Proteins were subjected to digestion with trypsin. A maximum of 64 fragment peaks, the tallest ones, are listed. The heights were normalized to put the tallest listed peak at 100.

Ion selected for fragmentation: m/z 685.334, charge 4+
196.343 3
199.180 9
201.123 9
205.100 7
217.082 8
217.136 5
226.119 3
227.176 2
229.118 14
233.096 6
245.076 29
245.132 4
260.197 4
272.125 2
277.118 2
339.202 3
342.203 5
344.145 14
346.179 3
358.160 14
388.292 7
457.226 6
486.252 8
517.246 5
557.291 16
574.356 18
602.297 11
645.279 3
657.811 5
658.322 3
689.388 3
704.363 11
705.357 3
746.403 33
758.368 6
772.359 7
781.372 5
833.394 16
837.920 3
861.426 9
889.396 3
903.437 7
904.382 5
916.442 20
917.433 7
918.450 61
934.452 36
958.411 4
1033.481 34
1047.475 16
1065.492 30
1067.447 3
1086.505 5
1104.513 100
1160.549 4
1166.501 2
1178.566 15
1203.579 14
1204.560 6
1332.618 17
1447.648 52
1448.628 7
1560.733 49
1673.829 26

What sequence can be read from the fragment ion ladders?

Precursor m/z = 685.334, charge = 4+, neutral mass = 2737.307 Da.

From the C-terminus, the y series, with water plus one proton (19.018) as its origin:
y2 260.197: +241.179 = a gap that could be K + L/I
y3 388.292: +128.095 = K
y? 574.356: +186.064 = a gap that could be W, or A + D, or E + G
y? 689.388: +115.032 = D
y? 746.403: +57.015 = G
y? 861.426: +115.023 = D
y? 918.450: +57.024 = G
y? 1033.481: +115.031 = D
y? 1104.513: +71.032 = A
y? 1203.579: +99.066 = V
y? 1332.618: +129.039 = E
y? 1447.648: +115.030 = D
y? 1560.733: +113.085 = L/I
y? 1673.829: +113.096 = L/I
From the last y ion to the whole peptide (MH+): 1064.49 = a stretch that the mass alone does not identify

We read the b series from the N-terminus, starting from a proton (1.007):
b? 486.252: +485.245 = a stretch that the mass alone does not identify
b? 557.291: +71.039 = A
b? 704.363: +147.072 = F
b? 833.394: +129.031 = E
b? 934.452: +101.058 = T
b? 1065.492: +131.040 = M
b? 1178.566: +113.074 = L/I

So far the sequence reads <gap 485.245>AFETMLLDEVADGDGD<gap 186.064>K<gap 241.179>, with masses in place of the unread parts. Each L may be isoleucine.

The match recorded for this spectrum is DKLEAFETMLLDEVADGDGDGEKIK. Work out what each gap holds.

- DKLE: calculated 485.249, observed 485.245
- GE: calculated 186.064, observed 186.064
- IK: calculated 241.179, observed 241.179
Calculated mass 2737.300 Da; observed 2737.307 Da.

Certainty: 0.99
Ion assignments: 199.180: int LL-CO, 201.123: int LD-CO, 205.100: int TM-CO, 217.082: int DE-CO, 217.136: int ML-CO, 226.119: b2-H2O, 227.176: int LL, 229.118: int LD, 233.096: int TM, 245.076: int DE, 245.132: int ML, 260.197: y2, 277.118: int FE, 339.202: b3-H2O, 342.203: int LLD, 344.145: int DEV, 346.179: int TML, 358.160: int LDE, 388.292: y3, 457.226: int LDEV, 486.252: b4, 517.246: y10++, 557.291: b5, 574.356: y5, 602.297: y12++, 657.811: y13-H2O++, 689.388: y6, 704.363: b6, 746.403: y7, 772.359: y15-NH3++, 833.394: b7, 861.426: y8, 916.442: b8-H2O, 917.433: b8-NH3, 918.450: y9, 934.452: b8, 1033.481: y10, 1047.475: b9-H2O, 1065.492: b9, 1086.505: y11-H2O, 1104.513: y11, 1160.549: b10-H2O, 1178.566: b10, 1203.579: y12, 1332.618: y13, 1447.648: y14, 1560.733: y15, 1673.829: y16